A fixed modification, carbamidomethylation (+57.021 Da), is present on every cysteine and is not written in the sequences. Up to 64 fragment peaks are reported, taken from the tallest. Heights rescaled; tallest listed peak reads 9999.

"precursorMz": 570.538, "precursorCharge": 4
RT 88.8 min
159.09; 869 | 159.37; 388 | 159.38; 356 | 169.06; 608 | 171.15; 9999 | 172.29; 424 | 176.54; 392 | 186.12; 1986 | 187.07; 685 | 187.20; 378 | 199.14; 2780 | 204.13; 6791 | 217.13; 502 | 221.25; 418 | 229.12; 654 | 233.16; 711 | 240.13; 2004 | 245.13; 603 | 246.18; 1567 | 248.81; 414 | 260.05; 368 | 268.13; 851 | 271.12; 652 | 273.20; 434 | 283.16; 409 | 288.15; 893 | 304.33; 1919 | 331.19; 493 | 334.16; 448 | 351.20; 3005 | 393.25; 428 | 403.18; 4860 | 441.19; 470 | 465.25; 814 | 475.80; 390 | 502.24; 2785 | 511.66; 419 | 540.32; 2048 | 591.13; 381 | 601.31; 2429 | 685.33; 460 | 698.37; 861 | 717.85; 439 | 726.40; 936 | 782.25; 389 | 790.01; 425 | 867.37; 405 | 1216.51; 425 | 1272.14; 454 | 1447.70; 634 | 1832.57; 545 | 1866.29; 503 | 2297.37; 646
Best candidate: VVMRDPFAMRPFFGYNFGK (0.90)
Mods: none; Molecular formula: C108H155N27O24S2; Share of listed intensity explained: 61%; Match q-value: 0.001; Observed mass: 2278.123 Da
Labelled peaks: 171.15 -> a2 | 204.13 -> y2 | 403.18 -> int MRD | 351.20 -> y3 | 502.24 -> int VMRD | 199.14 -> b2 | 601.31 -> b5 | 186.12 -> y2-H2O | 288.15 -> int MR | 698.37 -> b6 | 465.25 -> y4 | 245.13 -> int PF | 217.13 -> int PF-CO | 685.33 -> y6 | 717.85 -> y12 2+

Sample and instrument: Peptides were produced with trypsin as the protease. The instrument used was Q Exactive.